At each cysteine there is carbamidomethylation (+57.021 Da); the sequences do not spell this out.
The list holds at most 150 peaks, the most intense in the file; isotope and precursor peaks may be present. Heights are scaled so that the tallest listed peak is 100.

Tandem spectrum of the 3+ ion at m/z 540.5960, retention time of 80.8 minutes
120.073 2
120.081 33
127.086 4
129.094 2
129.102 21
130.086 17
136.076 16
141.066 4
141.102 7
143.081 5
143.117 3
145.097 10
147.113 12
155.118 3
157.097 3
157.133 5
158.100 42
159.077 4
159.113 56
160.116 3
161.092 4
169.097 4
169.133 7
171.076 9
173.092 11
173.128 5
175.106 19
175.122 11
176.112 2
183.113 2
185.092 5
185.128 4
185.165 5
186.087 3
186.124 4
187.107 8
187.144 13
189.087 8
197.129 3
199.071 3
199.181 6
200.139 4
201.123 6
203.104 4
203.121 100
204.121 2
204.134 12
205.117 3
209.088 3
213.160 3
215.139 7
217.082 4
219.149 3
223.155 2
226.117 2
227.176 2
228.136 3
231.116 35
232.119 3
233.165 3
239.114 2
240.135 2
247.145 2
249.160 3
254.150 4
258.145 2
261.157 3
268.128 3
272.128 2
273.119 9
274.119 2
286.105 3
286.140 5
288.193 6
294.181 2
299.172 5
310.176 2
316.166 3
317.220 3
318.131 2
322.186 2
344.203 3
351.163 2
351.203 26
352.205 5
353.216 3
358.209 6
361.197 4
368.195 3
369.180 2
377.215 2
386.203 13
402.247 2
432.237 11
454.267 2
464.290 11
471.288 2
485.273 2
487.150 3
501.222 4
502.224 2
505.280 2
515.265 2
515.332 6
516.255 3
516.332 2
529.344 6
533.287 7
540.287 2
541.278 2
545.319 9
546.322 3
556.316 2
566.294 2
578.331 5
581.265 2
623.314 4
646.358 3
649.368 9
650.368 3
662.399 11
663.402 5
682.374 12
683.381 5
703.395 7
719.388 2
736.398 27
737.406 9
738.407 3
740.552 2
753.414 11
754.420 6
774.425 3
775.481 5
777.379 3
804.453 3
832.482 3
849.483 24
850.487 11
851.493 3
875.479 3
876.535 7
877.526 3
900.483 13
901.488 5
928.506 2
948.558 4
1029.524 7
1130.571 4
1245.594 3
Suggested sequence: SVSTDTEFAHLAWR [firm]
Modifications: none; Chemical formula: C72H106N20O23; Calculated monoisotopic mass: 1618.7740 Da; Precursor mass error: -4.8 ppm; Intensity explained: 21%; Cleavages seen: 11 of 13; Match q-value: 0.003; Measured neutral mass: 1618.766 Da; Termini: one end was not made by the enzyme
Peak annotations:
- y1, 175.122
- y2, 361.197
- y3, 432.237
- y4, 545.319
- y5, 682.374
- y6, 753.414
- y6^2, 377.215
- y7, 900.483
- y8, 1029.524
- y8^2, 515.265
- y9, 1130.571
- y10, 1245.594
- b2, 187.107
- b2-18, 169.097
- a2, 159.113
- internal TDT, 318.131
- internal AHL, 322.186
- Imm-F, 120.081
- a2 iso1, 160.116
- y4 iso1, 546.322
- y5 iso1, 683.381
- y6 iso1, 754.420
- y7 iso1, 901.488

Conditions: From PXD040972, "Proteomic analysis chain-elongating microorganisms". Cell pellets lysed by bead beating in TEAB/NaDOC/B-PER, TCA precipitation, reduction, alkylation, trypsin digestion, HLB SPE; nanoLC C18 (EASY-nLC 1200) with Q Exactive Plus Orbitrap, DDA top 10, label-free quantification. Sample conditions: organism: Clostridium kluyveri-dominated enrichment culture; material: cell pellet; medium: mineral medium. The digesting enzyme was trypsin. The data were collected using HCD fragmentation.